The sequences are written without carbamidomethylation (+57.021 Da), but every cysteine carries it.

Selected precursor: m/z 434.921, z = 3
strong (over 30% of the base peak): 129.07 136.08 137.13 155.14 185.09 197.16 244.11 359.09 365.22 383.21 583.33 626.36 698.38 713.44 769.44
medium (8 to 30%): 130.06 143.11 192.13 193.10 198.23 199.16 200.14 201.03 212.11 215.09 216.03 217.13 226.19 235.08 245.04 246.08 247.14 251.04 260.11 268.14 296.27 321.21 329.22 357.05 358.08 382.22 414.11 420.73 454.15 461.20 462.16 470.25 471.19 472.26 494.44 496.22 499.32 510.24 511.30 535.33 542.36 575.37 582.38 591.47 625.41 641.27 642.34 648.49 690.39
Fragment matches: 185.09 y1, 268.14 y2-H2O, 383.21 y3, 470.25 y8++, 496.22 y4, 583.33 y5
Peptide candidates:
- QK[Label:13C(6)15N(2)]VDLQSLPTR[Label:13C(6)15N(4)] (confidence 0.99)
Molecular formula: C43[13C]12H97N11[15N]6O18
Protein match: Protein dpy-30 homolog (DPY30, Q9C005)
Species: Homo sapiens

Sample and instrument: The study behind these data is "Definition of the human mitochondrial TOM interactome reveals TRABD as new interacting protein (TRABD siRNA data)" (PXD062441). The sample was taken from Homo sapiens. The digestion used trypsin. How were the spectra acquired? On Orbitrap Ascend, using HCD. Fragments were measured at unit resolution, so match them within 0.5 m/z.